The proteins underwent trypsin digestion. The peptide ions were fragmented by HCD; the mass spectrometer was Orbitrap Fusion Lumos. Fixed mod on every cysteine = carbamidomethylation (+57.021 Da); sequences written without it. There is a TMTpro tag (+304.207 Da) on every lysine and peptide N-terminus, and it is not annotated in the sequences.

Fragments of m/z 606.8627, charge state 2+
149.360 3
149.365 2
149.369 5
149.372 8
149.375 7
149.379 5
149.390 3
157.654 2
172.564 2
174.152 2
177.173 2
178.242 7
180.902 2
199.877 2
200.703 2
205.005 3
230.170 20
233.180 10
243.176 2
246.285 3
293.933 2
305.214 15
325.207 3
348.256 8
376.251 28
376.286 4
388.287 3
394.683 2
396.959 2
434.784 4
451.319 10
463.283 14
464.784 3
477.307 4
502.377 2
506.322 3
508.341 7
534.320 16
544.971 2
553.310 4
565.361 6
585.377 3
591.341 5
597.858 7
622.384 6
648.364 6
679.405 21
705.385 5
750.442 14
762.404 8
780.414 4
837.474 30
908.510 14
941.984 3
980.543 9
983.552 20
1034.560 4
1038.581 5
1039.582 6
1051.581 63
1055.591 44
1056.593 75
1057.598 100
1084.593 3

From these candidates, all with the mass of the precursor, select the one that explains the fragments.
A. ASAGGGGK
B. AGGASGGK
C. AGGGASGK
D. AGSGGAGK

Which one? A, ASAGGGGK. b and y ions matched in the spectrum: 14 for A, 8 for B, 6 for C and 6 for D.

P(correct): 99%
Assignments: 305.214 = cleaved tag, 348.256 = a1, 376.251 = b1, 451.319 = y1, 463.283 = b2, 506.322 = a3, 508.341 = y2, 534.320 = b3, 565.361 = y3, 591.341 = b4, 597.858 = p-H2O++, 622.384 = y4, 648.364 = b5, 679.405 = y5, 705.385 = b6, 750.442 = y6, 762.404 = b7, 837.474 = y7